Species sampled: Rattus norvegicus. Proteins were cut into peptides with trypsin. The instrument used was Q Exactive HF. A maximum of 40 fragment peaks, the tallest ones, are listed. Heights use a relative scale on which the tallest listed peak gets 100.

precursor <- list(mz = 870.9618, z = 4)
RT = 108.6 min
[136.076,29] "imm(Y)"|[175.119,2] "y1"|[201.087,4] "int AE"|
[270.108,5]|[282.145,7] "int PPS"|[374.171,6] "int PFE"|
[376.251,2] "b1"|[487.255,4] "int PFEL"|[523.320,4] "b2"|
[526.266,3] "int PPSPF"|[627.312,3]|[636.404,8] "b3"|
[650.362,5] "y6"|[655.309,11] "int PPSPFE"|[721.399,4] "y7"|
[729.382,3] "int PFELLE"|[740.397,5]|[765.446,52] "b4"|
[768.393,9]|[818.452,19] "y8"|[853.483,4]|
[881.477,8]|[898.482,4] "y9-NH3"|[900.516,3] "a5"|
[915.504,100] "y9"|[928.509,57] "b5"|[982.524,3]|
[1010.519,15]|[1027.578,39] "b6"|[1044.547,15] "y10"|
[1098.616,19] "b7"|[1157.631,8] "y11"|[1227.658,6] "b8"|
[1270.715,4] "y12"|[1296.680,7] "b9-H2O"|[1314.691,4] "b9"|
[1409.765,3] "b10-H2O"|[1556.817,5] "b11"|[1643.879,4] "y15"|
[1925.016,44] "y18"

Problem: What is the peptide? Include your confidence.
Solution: [TMTpro]-AFLEYVAESLEPPSPFELLEPPATGGFLR
Posterior probability: 99%
Competing matches: -